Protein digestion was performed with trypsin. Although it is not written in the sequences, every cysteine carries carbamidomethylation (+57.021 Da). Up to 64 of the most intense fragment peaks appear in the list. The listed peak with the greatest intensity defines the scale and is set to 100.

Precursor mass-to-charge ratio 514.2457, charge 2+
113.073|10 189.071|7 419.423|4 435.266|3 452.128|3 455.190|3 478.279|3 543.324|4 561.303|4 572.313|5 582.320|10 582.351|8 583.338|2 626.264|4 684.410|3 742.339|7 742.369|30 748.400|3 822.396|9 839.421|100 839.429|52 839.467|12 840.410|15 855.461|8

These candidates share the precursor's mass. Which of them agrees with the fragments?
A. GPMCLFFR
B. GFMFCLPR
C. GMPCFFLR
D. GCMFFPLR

Result: C, GMPCFFLR.

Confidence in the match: 98%
Identified fragments: {"y6": 839.421, "y5": 742.369, "y6-NH3": 822.396, "y4": 582.351, "b2": 189.071, "y3": 435.266}